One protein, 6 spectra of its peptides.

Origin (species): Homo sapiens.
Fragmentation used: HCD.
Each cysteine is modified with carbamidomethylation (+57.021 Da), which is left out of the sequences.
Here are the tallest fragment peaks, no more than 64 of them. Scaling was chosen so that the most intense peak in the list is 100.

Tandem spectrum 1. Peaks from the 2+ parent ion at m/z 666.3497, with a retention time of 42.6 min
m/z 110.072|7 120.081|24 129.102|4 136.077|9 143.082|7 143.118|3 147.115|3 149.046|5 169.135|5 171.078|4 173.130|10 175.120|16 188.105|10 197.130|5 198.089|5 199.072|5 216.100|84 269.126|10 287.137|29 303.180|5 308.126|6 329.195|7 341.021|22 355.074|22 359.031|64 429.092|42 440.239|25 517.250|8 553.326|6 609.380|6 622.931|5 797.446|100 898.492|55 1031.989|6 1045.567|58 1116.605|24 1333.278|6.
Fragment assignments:
110.07: imm(H)
120.08: imm(F)
175.12: y1
188.11: a2
198.09: b2-H2O
199.07: b2-NH3
216.10: b2
269.13: b3-H2O
287.14: b3
303.18: y2
440.24: y3
517.25: b5-H2O
553.33: y4
797.45: y6
898.49: y7
1045.57: y8
1116.61: y9
Suggested sequence: NTAFTPFLHQR
Match probability: 99%

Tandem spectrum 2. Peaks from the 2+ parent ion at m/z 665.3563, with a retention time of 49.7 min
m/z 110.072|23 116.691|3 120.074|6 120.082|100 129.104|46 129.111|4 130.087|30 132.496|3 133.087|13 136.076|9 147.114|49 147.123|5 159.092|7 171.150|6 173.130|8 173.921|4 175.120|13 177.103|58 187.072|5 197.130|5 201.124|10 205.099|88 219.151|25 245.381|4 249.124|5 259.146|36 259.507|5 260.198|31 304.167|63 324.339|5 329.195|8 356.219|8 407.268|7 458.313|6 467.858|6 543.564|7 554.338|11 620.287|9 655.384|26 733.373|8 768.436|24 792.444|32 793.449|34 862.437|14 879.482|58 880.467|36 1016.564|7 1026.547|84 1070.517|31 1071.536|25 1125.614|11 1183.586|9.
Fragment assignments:
110.07: imm(H)
120.08: imm(F)
129.10: y1-H2O
130.09: y1-NH3
147.11: y1
177.10: a2
205.10: b2
249.12: internal TF
260.20: y2
304.17: b3
407.27: y3
554.34: y4
655.38: y5
792.44: y6
879.48: y7
1026.55: y8
1070.52: b9
1125.61: y9
Suggested sequence: GFVFSHTFFIK
Match probability: 99%

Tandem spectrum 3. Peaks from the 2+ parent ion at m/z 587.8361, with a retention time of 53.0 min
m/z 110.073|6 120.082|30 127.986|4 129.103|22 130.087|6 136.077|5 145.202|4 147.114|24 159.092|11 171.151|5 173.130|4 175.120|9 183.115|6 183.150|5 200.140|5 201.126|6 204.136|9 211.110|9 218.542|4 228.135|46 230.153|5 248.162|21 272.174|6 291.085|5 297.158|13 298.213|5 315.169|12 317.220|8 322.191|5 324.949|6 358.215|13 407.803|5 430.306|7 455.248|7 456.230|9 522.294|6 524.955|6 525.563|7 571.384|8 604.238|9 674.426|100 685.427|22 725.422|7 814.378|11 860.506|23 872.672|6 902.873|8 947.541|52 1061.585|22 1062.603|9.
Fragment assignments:
120.08: imm(F)
129.10: y1-H2O
130.09: y1-NH3
147.11: y1
159.09: imm(W)
200.14: a2
204.14: y2
211.11: b2-NH3
228.14: b2
297.16: b3-H2O
315.17: b3
317.22: y3
358.22: internal PFL
430.31: y4
522.29: y9-H2O 2+
674.43: y6
860.51: y7
947.54: y8
1061.59: y9
Suggested sequence: INSWPFLLGK
Match probability: 99%

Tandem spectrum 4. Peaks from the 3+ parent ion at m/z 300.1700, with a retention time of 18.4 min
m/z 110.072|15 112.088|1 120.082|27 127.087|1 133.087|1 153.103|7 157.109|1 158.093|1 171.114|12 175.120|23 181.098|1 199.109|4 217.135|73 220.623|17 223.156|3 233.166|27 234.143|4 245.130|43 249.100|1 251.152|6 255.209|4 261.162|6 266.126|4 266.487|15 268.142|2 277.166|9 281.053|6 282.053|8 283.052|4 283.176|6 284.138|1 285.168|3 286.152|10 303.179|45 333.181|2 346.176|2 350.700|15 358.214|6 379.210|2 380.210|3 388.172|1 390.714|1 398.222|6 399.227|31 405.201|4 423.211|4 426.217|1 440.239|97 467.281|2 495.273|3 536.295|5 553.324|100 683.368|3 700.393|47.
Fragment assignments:
110.07: imm(H)
112.09: imm(R-NH3)
120.08: imm(F)
157.11: y1-H2O
158.09: y1-NH3
171.11: a2
175.12: y1
181.10: b2-H2O
199.11: b2
217.14: internal PF-CO
220.62: y3 2+
223.16: internal LH-CO
233.17: internal FL-CO
245.13: internal PF
251.15: internal LH
261.16: internal FL
266.13: internal HQ
266.49: y6 3+
277.17: y4 2+
285.17: y2-H2O
286.15: y2-NH3
303.18: y2
346.18: b3
350.70: y5 2+
358.21: internal PFL
379.21: internal LHQ
390.71: y6-NH3 2+
398.22: internal FLH
399.23: y6 2+
423.21: y3-NH3
440.24: y3
495.27: internal PFLH
536.30: y4-NH3
553.32: y4
683.37: y5-NH3
700.39: y5
Suggested sequence: TPFLHQR
Match probability: 99%

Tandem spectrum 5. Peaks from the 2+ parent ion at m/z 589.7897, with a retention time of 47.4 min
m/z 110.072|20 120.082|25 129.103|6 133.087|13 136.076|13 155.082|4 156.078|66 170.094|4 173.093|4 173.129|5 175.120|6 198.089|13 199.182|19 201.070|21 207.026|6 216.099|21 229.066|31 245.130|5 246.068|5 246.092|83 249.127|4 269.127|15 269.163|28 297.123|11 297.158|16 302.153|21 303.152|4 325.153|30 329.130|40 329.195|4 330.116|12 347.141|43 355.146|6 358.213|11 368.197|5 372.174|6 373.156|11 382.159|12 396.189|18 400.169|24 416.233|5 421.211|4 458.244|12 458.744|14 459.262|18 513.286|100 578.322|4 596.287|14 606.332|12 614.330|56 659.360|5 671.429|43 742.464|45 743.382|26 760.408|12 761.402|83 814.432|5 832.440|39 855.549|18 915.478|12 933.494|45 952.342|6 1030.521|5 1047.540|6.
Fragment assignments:
110.07: imm(H)
120.08: imm(F)
155.08: internal TA-H2O
156.08: y1
173.09: internal TA
198.09: internal NT-H2O
216.10: internal NT
229.07: b2-NH3
245.13: internal PF
246.09: b2
249.13: internal FT
269.16: y2
329.13: b3-H2O
330.12: b3-NH3
347.14: b3
358.21: internal PFL
400.17: b4-H2O
416.23: y3
421.21: internal TAFT
458.24: y8-H2O 2+
458.74: y8-H2O 2+ M+1
459.26: internal TPFL
513.29: y4
614.33: y5
761.40: y6
814.43: y7-H2O
832.44: y7
915.48: y8-H2O
933.49: y8
1030.52: y9-NH3
1047.54: y9
Suggested sequence: MNTAFTPFLH
Match probability: 99%

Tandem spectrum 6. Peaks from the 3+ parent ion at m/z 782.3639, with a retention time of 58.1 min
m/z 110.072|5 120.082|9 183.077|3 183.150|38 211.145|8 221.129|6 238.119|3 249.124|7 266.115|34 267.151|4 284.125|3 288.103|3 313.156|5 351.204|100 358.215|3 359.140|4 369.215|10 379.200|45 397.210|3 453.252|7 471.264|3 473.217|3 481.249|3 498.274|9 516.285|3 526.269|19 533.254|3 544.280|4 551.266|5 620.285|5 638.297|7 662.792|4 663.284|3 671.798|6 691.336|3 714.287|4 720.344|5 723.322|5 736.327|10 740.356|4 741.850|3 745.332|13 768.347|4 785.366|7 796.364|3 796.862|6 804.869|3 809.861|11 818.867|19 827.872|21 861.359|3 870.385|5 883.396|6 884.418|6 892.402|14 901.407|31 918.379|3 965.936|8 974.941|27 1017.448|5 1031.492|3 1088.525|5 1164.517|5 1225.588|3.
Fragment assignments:
110.07: imm(H)
120.08: imm(F)
183.15: internal PI-CO
211.15: internal PI
221.13: internal TF-CO
249.12: internal TF
266.12: b3-H2O
284.13: b3
313.16: y2
358.22: internal PIF
369.22: a4
379.20: b4-H2O
397.21: b4
473.22: internal FSHT
481.25: internal FVFS
516.29: a5
526.27: b5-H2O
533.25: y4-H2O
544.28: b5
551.27: y4
620.29: y5-H2O
638.30: y5
720.34: y18 3+
741.85: y12 2+
785.37: y6
818.87: y14-H2O 2+
827.87: y14 2+
892.40: y15-H2O 2+
901.41: y15 2+
965.94: y16-H2O 2+
974.94: y16 2+
1088.53: y9
1225.59: y10
Suggested sequence: EGPIFFGDEQHGFVFSHTFF
Match probability: 99%

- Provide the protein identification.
  Folliculin (FLCN, Q8NFG4).

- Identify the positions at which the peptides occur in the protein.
  EGPIFFGDEQHGFVFSHTFF (138-157), GFVFSHTFFIK (149-159), INSWPFLLGK (183-192), MNTAFTPFLH (222-231), NTAFTPFLHQR (223-233), TPFLHQR (227-233).

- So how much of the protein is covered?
  Of 579 residues, they cover 44 (8%).